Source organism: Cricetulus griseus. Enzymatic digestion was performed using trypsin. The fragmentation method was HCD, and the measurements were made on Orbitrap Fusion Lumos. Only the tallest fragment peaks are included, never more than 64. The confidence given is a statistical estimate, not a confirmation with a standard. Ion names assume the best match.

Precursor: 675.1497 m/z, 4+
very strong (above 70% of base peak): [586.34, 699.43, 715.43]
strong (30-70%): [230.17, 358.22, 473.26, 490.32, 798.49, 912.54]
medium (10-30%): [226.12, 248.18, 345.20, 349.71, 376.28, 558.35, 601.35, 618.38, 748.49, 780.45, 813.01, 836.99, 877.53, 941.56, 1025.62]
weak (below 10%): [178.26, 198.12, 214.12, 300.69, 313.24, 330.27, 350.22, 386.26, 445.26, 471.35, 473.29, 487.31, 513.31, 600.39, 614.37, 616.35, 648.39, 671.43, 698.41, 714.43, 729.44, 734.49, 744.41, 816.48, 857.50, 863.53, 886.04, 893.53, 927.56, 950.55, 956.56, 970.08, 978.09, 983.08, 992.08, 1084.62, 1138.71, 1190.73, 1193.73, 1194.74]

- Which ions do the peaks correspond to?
  198.12	internal PQ-CO
214.12	internal VN
226.12	internal PQ
230.17	tag ion
345.20	b1
349.71	y4-NH3++
358.22	y4++
376.28	y1
445.26	a2
471.35	internal LK[TMT6plex]
473.26	b2
473.29	y2-NH3
487.31	internal K[TMT6plex]E
490.32	y2
558.35	a3
586.34	b3
600.39	internal LK[TMT6plex]E
601.35	y3-NH3
616.35	internal K[TMT6plex]EE
618.38	y3
671.43	a4
698.41	y4-NH3
699.43	b4
715.43	y4
729.44	internal LK[TMT6plex]EE
744.41	internal K[TMT6plex]EEQ
748.49	b9++
780.45	y9++
798.49	b5
813.01	b10++
816.48	y5
836.99	y10++
877.53	b11++
893.53	y11++
912.54	b6
941.56	b12++
950.55	y12++
983.08	b13-H2O++
992.08	b13++
1025.62	b7
1138.71	b8

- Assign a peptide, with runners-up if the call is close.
  [TMT6plex]-DQLIVNLLK[TMT6plex]EEQTPQNK[TMT6plex] (very strong)

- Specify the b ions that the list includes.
  b1, b2, b3, b4, b5, b6, b7, b8, b9, b10, b11, b12 and b13.

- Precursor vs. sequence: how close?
  Calc. m/z 675.1493, error +0.6 ppm.

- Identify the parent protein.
  L-lactate dehydrogenase (I79_017480, G3I255), residues 35 to 51 (other genes whose proteins hold it: 3).